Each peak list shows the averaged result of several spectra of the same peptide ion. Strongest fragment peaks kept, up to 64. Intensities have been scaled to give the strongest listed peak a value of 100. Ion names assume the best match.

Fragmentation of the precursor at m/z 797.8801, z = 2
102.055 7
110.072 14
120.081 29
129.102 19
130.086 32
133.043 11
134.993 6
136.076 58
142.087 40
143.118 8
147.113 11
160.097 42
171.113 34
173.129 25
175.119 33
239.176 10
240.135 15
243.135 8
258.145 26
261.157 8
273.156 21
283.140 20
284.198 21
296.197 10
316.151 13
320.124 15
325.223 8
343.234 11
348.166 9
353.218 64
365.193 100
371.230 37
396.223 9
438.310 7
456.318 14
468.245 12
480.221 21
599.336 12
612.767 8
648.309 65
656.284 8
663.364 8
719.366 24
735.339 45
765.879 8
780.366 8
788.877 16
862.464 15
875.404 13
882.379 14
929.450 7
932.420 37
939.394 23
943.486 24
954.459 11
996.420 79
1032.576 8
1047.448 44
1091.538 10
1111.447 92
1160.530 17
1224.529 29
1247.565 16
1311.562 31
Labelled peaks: y1 +R = 175.119 | y2 +W[Trp->Kynurenin] = 365.193 | y3 +D = 480.221 | y5 +PA = 648.309 | y6 +S = 735.339 | y7 +M[Oxidation] = 882.379 | y8 +G = 939.394 | y9 +G = 996.420 | y10 +D = 1111.447 | y11 +L = 1224.529 | y11^2+ = 612.767 | y12 +S = 1311.562 | y12^2+ = 656.284 | b2 +IG = 171.113 | b3 +L = 284.198 | b4 +S = 371.230 | b6 +LD = 599.336 | y2-17 = 348.166 | y8-64 = 875.404 | y9-64 = 932.420 | y10-64 = 1047.448 | y11-64 = 1160.530 | y12-64 = 1247.565 | b4-18 = 353.218 | b10-18 = 929.450 | a2 = 143.118 | a4 = 343.234 | precursor-64^2+ = 765.879 | precursor-18^2+ = 788.877 | internal GLS-18 = 240.135 | internal GLS = 258.145 | internal SLD = 316.151
Possible identities: {"IGLSLDGGM[Oxidation]SPADW[Trp->Kynurenin]R": 0.99}
Mods: oxidation on M9 and oxidation to kynurenine on W14
Calculated monoisotopic mass: 1593.7457 Da
Bonds covered: 12 of 14
Protein: Putative acyl-CoA thioester hydrolase YbhC (ybhC, P46130)
Location: 149-163
Residues whose order the peaks leave open: I1-G2, P11-A12

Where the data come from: This one is from Escherichia coli. Frag. method: HCD.